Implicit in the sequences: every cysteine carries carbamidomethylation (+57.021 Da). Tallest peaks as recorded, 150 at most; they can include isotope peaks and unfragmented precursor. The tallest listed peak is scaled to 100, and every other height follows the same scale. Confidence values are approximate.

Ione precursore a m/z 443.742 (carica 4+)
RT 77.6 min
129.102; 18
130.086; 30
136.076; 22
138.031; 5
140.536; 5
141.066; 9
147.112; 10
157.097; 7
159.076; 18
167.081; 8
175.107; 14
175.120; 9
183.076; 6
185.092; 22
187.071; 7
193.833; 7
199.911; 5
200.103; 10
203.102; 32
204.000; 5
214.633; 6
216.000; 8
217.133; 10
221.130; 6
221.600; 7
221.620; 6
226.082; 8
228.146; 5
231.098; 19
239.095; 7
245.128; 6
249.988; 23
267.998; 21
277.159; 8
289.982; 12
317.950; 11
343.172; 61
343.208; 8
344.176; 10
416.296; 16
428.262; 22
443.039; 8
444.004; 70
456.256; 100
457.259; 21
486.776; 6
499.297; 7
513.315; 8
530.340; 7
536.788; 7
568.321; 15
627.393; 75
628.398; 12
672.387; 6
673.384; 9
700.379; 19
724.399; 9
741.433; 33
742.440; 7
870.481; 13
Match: DARLPFTTENPNLRK
Match confidence: almost certain
Modifications: none; Chemical formula: C77H126N24O24; Backbone bonds with an ion: 11 of 14; Neutral mass: 1770.939 Da; Residues whose order the peaks leave open: D1-A2, L13-R14
Assigned peaks:
456.26 → b4
627.39 → y5
343.17 → b3
741.43 → y6
203.10 → TT internal
130.09 → y1-NH3
185.09 → TT-H2O internal
428.26 → a4
457.26 → b4 13C
700.38 → b6
231.10 → TE internal
159.08 → a2
129.10 → y1-H2O
416.30 → y3
175.11 → TT-CO internal
870.48 → y7
628.40 → y5 13C
344.18 → b3 13C
147.11 → y1
217.13 → PF-CO internal
724.40 → y6-NH3
277.16 → b5^2
513.32 → y4-NH3
530.34 → y4
536.79 → y9^2
742.44 → y6 13C
187.07 → b2
672.39 → a6
245.13 → PF internal
228.15 → AR internal

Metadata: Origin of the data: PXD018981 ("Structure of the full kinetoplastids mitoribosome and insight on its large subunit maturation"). Species in the dataset: Leishmania tarentolae and Trypanosoma cruzi cruzi. The proteins had been digested by trypsin. Measured on Q Exactive (HCD).